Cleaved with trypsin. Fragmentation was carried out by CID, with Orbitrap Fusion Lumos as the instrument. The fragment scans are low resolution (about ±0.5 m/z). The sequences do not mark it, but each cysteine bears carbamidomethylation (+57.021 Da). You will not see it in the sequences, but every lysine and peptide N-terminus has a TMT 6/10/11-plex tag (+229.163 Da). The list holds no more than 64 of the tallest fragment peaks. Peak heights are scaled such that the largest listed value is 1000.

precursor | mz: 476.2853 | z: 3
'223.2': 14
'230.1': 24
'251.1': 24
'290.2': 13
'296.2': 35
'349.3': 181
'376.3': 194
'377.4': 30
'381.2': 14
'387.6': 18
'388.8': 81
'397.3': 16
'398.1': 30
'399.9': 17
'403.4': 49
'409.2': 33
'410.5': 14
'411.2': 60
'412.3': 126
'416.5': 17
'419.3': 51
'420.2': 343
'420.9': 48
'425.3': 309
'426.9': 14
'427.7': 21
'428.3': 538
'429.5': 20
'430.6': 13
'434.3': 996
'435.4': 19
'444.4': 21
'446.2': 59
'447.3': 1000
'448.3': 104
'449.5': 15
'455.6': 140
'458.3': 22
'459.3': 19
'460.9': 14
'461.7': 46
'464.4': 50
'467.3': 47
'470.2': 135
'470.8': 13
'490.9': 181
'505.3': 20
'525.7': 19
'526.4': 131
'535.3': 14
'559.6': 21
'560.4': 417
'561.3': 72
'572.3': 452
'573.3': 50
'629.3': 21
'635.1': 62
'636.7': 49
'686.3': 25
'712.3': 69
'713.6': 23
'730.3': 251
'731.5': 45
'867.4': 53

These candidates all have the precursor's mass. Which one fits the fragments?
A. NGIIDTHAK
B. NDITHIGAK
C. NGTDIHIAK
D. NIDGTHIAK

The peptide is NIDGTHIAK (D).

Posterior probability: 99%
Labelled peaks: 349.3 y4^2 | 376.3 y1 | 377.4 y1 isotope | 425.3 b6-H2O^2 | 428.3 y6^2 | 434.3 b6^2 | 447.3 y2 | 448.3 y2 isotope | 470.2 precursor-H2O^3 | 490.9 b7^2 | 526.4 b8^2 | 560.4 y3 | 561.3 y3 isotope | 572.3 b3 | 573.3 b3 isotope | 629.3 b4 | 712.3 b5-H2O | 730.3 b5 | 731.5 b5 isotope | 867.4 b6